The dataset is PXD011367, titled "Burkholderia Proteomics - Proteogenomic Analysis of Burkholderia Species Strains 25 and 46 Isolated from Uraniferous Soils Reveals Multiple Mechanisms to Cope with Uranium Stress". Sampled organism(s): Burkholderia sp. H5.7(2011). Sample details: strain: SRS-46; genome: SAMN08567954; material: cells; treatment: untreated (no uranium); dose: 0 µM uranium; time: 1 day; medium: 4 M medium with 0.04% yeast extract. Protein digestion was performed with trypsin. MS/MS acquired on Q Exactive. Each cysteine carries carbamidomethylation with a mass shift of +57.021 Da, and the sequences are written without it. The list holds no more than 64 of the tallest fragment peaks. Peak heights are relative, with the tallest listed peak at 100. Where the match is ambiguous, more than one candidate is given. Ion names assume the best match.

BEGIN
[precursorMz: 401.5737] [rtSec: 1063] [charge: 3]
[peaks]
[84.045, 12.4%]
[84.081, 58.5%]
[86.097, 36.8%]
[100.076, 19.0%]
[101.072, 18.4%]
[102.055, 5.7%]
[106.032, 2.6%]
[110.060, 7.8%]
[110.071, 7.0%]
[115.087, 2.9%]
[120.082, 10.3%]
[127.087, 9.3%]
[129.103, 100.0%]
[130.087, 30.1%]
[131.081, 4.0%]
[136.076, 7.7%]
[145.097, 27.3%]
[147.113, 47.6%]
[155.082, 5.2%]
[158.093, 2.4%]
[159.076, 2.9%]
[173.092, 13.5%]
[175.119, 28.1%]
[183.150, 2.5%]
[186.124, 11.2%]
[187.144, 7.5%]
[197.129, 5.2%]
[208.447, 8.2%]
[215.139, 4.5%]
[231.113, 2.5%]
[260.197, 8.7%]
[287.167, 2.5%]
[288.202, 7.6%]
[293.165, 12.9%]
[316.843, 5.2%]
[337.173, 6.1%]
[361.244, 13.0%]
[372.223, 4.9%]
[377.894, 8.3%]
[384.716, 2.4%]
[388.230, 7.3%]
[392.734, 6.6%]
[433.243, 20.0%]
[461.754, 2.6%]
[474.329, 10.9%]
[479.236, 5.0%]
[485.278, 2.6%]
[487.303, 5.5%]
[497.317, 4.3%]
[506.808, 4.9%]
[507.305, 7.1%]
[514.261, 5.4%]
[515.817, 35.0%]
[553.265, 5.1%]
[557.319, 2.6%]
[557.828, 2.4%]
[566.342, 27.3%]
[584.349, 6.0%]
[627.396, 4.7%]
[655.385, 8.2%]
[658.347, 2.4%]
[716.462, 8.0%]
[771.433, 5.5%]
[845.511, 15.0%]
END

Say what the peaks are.
mz,ion
129.103,y1-H2O+
84.081,immonium K-NH3
147.113,y1+
86.097,immonium L/I
515.817,y9++
130.087,y1-NH3+
145.097,a2+
566.342,y10++
845.511,y7+
173.092,b2+
361.244,y3+
84.045,immonium E-H2O
474.329,y4+
260.197,y2+
377.894,y10+++
716.462,y6+
507.305,y9-NH3++
102.055,immonium E
487.303,y8++
155.082,b2-H2O+
506.808,y9-H2O++
557.828,y10-NH3++

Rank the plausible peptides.
ATGKENKITIK
Confidence: confident, 99%
Not ruled out: -